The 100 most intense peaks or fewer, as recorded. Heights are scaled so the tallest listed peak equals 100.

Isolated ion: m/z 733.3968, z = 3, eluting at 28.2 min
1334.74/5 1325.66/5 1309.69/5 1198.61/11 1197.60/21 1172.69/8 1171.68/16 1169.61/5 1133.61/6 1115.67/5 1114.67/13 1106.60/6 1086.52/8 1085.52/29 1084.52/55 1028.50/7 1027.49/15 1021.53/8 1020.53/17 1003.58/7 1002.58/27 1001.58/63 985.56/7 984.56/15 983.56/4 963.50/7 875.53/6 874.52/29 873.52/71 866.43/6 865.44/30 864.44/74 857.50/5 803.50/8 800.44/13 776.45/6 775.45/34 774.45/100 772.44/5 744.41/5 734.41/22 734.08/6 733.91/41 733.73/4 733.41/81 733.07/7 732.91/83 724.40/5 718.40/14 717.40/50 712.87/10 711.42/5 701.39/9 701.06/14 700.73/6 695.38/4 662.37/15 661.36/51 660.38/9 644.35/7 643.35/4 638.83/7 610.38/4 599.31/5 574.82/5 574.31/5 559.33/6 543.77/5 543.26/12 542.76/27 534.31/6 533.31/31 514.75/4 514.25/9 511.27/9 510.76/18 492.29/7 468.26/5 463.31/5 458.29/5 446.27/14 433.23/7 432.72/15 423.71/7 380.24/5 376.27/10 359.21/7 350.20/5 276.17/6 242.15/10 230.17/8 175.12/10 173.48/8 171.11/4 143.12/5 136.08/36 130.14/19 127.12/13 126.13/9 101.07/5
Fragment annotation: 175.12: y1, 276.17: y2, 446.27: y4, 533.31: y5, 661.36: y6, 774.45: y7, 873.52: y8, 1001.58: y9, 1114.67: y10, 1171.68: y11, 1334.74: y12, 458.29: b2, 559.33: b3, 660.38: b4, 717.40: b5, 864.44: b6, 1027.49: b7, 1084.52: b8, 1197.60: b9, 1325.66: b10, 643.35: y6-H2O, 983.56: y9-H2O, 984.56: y9-NH3, 492.29: y9-H2O^2, 800.44: b6-CH4SO, 963.50: b7-CH4SO, 1133.61: b9-CH4SO, 1169.61: a9, 143.12: internal GL-CO, 171.11: internal GL, 242.15: internal LQ, 101.07: imm(Q), 136.08: imm(Y), 230.17: intact tag, 126.13: reporter, 127.12: reporter, 130.14: reporter, 534.31: y5 isotope, 662.37: y6 isotope, 718.40: b5 isotope, 775.45: y7 isotope, 776.45: y7 2nd isotope, 865.44: b6 isotope, 874.52: y8 isotope, 985.56: y9-NH3 isotope, 1002.58: y9 isotope, 1003.58: y9 2nd isotope, 1028.50: b7 isotope, 1085.52: b8 isotope, 1086.52: b8 2nd isotope, 1115.67: y10 isotope, 1172.69: y11 isotope, 1198.61: b9 isotope
Best hit: (tmt)-VETTGM(ox)YGLQVIQSGITR
Reliability: high, 99%
Modified residues: a TMT 6/10/11-plex tag on the N-terminus and oxidation on M6 | Monoisotopic mass: 2197.1616 Da | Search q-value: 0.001 | Order not shown by the fragments: V1-E2, G15-I16

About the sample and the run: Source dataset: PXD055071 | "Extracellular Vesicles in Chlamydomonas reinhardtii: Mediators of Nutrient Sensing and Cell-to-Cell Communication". Material from Chlamydomonas reinhardtii was analysed. The sample: material: extracellular vesicles from culture medium. The enzyme used for digestion was trypsin. Acquisition details: instrument Orbitrap Fusion, fragmentation HCD.